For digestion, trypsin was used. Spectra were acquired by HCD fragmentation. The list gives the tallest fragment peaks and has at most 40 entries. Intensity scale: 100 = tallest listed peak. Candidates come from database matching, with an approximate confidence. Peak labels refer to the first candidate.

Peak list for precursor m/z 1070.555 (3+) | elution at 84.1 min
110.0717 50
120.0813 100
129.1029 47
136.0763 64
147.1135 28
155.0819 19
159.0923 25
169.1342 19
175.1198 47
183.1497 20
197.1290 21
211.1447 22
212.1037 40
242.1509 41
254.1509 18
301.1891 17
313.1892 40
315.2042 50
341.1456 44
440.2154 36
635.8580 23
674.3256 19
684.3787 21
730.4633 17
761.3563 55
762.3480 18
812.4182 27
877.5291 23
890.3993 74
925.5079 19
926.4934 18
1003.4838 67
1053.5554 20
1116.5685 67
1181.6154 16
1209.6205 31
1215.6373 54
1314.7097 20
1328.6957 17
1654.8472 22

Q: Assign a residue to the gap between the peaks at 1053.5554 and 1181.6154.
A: With a residue mass of 128.0586, glutamine (Q) matches the gap of 128.0600.

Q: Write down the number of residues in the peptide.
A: Residue count: 27.

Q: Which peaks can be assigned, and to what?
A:
| m/z | ion |
|---|---|
| 120.08 | Imm-F |
| 175.12 | y1 |
| 212.10 | internal NP |
| 242.15 | b2 |
| 313.19 | b3 |
| 341.15 | internal PNE |
| 440.22 | internal PNEV |
| 674.33 | y5 |
| 761.36 | y6 |
| 812.42 | b7 |
| 890.40 | y7 |
| 925.51 | b8 |
| 1003.48 | y8 |
| 1053.56 | b9 |
| 1116.57 | y9 |
| 1181.62 | b10 |
| 1215.64 | y10 |
| 1314.71 | y11 |
| 1328.70 | b11 |
| 1654.85 | y14 |

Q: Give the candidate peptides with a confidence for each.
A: IQAIQEELQQFLNPNEVVLLESNEQQR
Estimated confidence: 0.99
Also possible: none found

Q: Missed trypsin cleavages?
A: None present.

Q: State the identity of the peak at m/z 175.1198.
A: The ion y1 accounts for m/z 175.1198: the last residue (R), charge 1+.